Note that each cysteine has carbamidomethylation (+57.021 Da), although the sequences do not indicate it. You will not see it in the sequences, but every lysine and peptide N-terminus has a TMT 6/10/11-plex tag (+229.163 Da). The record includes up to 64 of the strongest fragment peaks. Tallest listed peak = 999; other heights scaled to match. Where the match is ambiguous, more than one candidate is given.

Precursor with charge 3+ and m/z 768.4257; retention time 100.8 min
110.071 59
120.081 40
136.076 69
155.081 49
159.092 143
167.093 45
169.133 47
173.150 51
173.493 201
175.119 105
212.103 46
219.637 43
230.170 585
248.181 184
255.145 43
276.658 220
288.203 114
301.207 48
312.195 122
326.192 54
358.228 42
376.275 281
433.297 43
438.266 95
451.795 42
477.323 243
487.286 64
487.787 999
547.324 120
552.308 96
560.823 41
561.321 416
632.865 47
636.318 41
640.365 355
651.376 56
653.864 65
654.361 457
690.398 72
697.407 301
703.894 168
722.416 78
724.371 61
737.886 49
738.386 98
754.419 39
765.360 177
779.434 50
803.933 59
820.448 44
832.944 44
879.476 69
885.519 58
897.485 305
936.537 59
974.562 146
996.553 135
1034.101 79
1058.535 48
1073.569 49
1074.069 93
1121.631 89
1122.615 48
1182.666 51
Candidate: QKGSDFWVEAGYTK 99%
Formula: C98[13C]12H166N21[15N]3O29
Monoisotopic mass: 2302.2566 Da
Precursor mass error: -0.6 ppm
Cleavages seen: 8 of 13
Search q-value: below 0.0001
Order not fixed by the main ion series: K2-D5, E9-A10, G11-Y12
Fragment ions:
110.071 59 ?
120.081 40 imm(F)
136.076 69 imm(Y)
155.081 49 ?
159.092 143 imm(W)
167.093 45 ?
169.133 47 ?
173.150 51 ?
173.493 201 ?
175.119 105 ?
212.103 46 ?
219.637 43 ?
230.170 585 tag ion
248.181 184 ?
255.145 43 ?
276.658 220 ?
288.203 114 ?
301.207 48 ?
312.195 122 ?
326.192 54 ?
358.228 42 b_1
376.275 281 y_1
433.297 43 ?
438.266 95 ?
451.795 42 ?
477.323 243 y_2
487.286 64 ?
487.787 999 b_5^2+
547.324 120 ?
552.308 96 ?
560.823 41 ?
561.321 416 b_6^2+
632.865 47 ?
636.318 41 ?
640.365 355 ?
651.376 56 ?
653.864 65 ?
654.361 457 b_7^2+
690.398 72 ?
697.407 301 y_4
703.894 168 b_8^2+
722.416 78 ?
724.371 61 ?
737.886 49 ?
738.386 98 ?
754.419 39 ?
765.360 177 ?
779.434 50 ?
803.933 59 b_10^2+
820.448 44 ?
832.944 44 ?
879.476 69 y_6-H2O
885.519 58 ?
897.485 305 y_6
936.537 59 ?
974.562 146 b_5
996.553 135 y_7
1034.101 79 ?
1058.535 48 ?
1073.569 49 ?
1074.069 93 ?
1121.631 89 b_6
1122.615 48 ?
1182.666 51 ?

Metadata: Sample organism: Sus scrofa domesticus. Experimental condition: strain: Large White; material: myocardial tissue. Proteins were cut into peptides with trypsin. Instrument and fragmentation method: Orbitrap Fusion, HCD.